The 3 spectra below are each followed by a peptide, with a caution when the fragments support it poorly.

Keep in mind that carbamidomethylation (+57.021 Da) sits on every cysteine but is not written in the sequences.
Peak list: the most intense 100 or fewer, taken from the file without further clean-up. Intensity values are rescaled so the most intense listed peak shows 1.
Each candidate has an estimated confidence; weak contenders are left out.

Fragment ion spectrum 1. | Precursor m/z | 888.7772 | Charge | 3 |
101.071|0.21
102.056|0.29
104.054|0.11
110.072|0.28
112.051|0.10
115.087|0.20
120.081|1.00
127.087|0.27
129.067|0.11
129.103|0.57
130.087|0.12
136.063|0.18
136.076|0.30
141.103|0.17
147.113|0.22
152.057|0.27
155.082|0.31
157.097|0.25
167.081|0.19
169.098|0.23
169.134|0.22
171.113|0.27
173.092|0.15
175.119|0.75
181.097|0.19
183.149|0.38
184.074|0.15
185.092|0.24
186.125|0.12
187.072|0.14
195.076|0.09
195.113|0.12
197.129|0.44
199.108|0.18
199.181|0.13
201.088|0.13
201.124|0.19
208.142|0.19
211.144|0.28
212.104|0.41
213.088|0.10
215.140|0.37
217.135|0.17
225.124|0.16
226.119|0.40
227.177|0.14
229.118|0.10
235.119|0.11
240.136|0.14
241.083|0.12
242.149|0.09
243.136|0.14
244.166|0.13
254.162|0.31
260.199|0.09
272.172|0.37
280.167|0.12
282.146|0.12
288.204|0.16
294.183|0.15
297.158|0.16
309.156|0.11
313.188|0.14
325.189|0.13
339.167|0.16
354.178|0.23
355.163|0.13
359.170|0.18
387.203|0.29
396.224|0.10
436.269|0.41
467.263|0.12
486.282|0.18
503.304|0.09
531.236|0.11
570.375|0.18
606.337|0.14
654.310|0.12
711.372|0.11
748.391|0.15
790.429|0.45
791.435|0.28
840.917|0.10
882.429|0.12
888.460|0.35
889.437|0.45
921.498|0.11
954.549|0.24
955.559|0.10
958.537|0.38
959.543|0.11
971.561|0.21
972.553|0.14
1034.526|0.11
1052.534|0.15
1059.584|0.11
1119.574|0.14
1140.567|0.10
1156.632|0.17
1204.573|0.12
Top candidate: NVT[Phospho]PSKPASGFLGGNPTPLTSGSAGLR with an M+1 precursor
Confidence in the match: tentative
Competing matches: NVTPS[Phospho]KPASGFLGGNPTPLTSGSAGLR with an M+1 precursor (doubtful); NVTPSKPAS[Phospho]GFLGGNPTPLTSGSAGLR with an M+1 precursor (doubtful)
Matched peaks, taking the likeliest candidate: 120.081 -> imm. F; 175.119 -> y1+; 186.125 -> a2+; 288.204 -> y2+; 297.158 -> b3-H3PO4+; 503.304 -> y5+; 748.391 -> y8+; 882.429 -> p-H2O+++; 958.537 -> y10+; 959.543 -> y10+ isotope; 1034.526 -> y22-NH3++; 1059.584 -> y11+; 1156.632 -> y12+

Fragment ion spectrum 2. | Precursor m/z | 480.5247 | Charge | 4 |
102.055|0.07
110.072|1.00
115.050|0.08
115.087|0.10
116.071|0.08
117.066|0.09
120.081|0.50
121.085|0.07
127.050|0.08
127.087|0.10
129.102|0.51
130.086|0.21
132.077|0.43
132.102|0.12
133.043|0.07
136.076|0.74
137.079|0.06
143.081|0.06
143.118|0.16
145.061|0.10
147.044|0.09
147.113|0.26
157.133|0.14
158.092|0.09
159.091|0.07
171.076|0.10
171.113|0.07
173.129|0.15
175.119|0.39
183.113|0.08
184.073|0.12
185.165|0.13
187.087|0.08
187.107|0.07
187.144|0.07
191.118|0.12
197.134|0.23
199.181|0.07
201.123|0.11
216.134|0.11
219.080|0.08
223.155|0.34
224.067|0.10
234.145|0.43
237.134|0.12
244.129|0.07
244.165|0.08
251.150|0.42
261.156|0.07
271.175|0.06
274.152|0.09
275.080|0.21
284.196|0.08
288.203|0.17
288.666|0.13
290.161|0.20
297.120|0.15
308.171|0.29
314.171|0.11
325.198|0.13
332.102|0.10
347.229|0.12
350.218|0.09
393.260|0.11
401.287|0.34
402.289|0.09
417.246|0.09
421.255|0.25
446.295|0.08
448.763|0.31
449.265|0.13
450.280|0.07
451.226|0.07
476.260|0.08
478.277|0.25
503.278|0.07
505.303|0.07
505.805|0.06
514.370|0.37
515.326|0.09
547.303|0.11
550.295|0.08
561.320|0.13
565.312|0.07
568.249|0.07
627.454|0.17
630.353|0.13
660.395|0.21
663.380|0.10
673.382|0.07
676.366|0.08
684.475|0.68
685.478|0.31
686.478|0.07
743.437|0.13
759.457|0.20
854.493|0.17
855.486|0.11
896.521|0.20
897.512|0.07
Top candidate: HIGIGSGSTVIHVVDVISK with an M+1 precursor
Confidence in the match: confident
Competing matches: none found
Molecular formula: C85H144N24O26
Matched peaks: 110.072 -> imm. H; 129.102 -> y1-H2O+; 130.086 -> y1-NH3+; 147.113 -> y1+; 216.134 -> y2-H2O+; 223.155 -> a2+; 234.145 -> y2+; 251.150 -> b2+; 274.152 -> b6-H2O++; 284.196 -> int(IGI); 290.161 -> b3-H2O+; 308.171 -> b3+; 314.171 -> int(VVD); 347.229 -> y3+; 350.218 -> int(VIH); 393.260 -> a4+; 421.255 -> b4+; 446.295 -> y4+; 448.763 -> y8++; 449.265 -> y8++ isotope; 450.280 -> a5+; 451.226 -> int(HVVD); 478.277 -> b5+; 505.303 -> y9++; 505.805 -> y9++ isotope; 547.303 -> b6-H2O+; 561.320 -> y5+; 565.312 -> b6+; 660.395 -> y6+; 759.457 -> y7+; 896.521 -> y8+

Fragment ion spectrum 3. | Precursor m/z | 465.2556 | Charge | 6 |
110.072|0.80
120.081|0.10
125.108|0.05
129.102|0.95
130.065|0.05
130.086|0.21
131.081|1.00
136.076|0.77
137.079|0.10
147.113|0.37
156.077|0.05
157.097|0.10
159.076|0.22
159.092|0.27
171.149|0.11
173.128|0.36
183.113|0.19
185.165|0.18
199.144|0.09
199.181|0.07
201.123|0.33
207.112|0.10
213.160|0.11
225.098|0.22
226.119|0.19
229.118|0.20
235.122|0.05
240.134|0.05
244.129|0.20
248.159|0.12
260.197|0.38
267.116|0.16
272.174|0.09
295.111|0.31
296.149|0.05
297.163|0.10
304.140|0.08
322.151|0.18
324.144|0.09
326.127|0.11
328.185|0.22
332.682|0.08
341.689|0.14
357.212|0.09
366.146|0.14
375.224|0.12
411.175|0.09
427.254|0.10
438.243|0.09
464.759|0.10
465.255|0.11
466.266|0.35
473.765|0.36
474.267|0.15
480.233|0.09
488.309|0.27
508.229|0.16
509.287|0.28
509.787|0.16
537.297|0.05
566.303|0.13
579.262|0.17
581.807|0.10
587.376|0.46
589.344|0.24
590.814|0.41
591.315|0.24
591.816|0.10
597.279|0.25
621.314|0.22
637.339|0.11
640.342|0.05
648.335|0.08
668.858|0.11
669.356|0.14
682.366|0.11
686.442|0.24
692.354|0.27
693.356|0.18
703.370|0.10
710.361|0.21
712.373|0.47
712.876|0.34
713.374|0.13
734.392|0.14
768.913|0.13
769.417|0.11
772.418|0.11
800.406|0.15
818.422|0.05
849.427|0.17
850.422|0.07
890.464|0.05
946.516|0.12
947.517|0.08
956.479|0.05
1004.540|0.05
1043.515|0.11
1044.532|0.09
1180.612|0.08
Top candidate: LSAPSHWLLDKLSGVYAPRPSAGPHK with an M+2 precursor
Confidence in the match: confident
Competing matches: none found
Molecular formula: C128H198N36O34
Matched peaks: 110.072 -> imm. H; 129.102 -> y1-H2O+; 130.086 -> y1-NH3+; 136.076 -> imm. Y; 137.079 -> imm. Y isotope; 147.113 -> y1+; 159.092 -> imm. W; 173.128 -> a2+; 183.113 -> b2-H2O+; 201.123 -> b2+; 226.119 -> int(AGP); 244.129 -> int(SGV); 304.140 -> int(PSH-H2O); 322.151 -> int(PSH); 357.212 -> int(LDK); 411.175 -> int(SHW); 438.243 -> y4+; 473.765 -> y9++; 474.267 -> y9++ isotope; 508.229 -> int(PSHW); 509.287 -> y5+; 566.303 -> int(PRPSAG); 581.807 -> y11-H2O++; 590.814 -> y11++; 591.315 -> y11++ isotope; 591.816 -> y11++ 2nd isotope; 621.314 -> int(PSHWL); 640.342 -> y12++; 668.858 -> y13++; 669.356 -> y13++ isotope; 703.370 -> y14-H2O++; 712.373 -> y14++; 712.876 -> y14++ isotope; 713.374 -> y14++ 2nd isotope; 734.392 -> int(PSHWLL); 768.913 -> y15++; 769.417 -> y15++ isotope; 890.464 -> y17++; 946.516 -> y9+; 947.517 -> y9+ isotope; 1180.612 -> y11+

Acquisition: Organism of origin: Neurospora crassa. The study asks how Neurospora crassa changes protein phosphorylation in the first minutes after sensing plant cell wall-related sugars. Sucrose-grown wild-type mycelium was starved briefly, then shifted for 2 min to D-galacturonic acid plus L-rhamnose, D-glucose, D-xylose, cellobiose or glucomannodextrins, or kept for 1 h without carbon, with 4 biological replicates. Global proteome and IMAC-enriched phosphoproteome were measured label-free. Enzyme used for proteolysis: trypsin. Analysis was carried out on Q Exactive.